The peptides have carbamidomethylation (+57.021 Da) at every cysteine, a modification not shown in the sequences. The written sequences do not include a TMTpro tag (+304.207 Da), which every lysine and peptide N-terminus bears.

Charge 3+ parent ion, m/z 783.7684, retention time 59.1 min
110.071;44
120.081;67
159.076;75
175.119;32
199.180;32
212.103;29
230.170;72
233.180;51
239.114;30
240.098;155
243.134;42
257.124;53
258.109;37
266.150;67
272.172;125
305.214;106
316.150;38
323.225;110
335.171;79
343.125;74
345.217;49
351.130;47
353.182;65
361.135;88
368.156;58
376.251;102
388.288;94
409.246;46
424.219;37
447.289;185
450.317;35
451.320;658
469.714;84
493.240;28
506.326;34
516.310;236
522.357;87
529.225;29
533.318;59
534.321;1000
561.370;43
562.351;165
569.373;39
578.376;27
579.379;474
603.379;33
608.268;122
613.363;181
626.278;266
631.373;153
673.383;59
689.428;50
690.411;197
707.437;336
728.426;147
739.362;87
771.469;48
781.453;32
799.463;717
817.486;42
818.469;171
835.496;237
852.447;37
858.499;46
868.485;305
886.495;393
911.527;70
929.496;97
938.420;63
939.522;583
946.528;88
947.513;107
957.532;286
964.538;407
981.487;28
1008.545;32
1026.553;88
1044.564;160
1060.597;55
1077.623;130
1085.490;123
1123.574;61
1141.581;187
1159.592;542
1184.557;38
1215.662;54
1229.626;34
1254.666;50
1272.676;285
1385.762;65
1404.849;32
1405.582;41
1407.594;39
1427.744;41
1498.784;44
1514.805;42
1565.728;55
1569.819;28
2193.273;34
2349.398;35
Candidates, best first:
1) AASPPASASDLIEQQQK	0.99
Modifications: only the fixed ones | Elemental formula: C89[13C]14H171N23[15N]4O34 | Calculated monoisotopic mass: 2348.2833 Da | Share of listed intensity explained: 77% | From protein: Striatin-interacting protein 1 (Strip1, G3V8E2) | Protein's organism: Rattus norvegicus
Fragment annotation:
159.08  internal AS
240.10  internal EQ-H2O
243.13  internal IE
257.12  internal QQ
258.11  internal EQ
266.15  internal PPA
305.21  cleaved tag
316.15  internal SDL
353.18  internal ASPP
361.14  internal SASD
376.25  b1+
424.22  internal PPASA
447.29  b2+
451.32  y1+
506.33  a3+
516.31  b3-H2O+
529.23  internal PASASD
534.32  b3+
561.37  y2-H2O+
562.35  y2-NH3+
579.38  y2+
603.38  a4+
613.36  b4-H2O+
631.37  b4+
689.43  y3-H2O+
690.41  y3-NH3+
707.44  y3+
728.43  b5+
771.47  a6+
781.45  b6-H2O+
799.46  b6+
817.49  y4-H2O+
818.47  y4-NH3+
835.50  y4+
858.50  a7+
868.49  b7-H2O+
886.50  b7+
939.52  b8-H2O+
946.53  y5-H2O+
947.51  y5-NH3+
957.53  b8+
964.54  y5+
1026.55  b9-H2O+
1044.56  b9+
1060.60  y6-NH3+
1077.62  y6+
1141.58  b10-H2O+
1159.59  b10+
1254.67  b11-H2O+
1272.68  b11+
1385.76  b12+
1514.81  b13+

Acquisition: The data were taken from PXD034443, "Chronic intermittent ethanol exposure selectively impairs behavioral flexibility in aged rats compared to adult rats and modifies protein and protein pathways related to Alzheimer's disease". Material from Rattus norvegicus was analysed. The sample: material: hippocampus; time: aged (70 weeks old at start); tmt mix: ethanol gavage and water gavage rats; fraction: 21. The protease here was trypsin. Instrument | Q Exactive HF.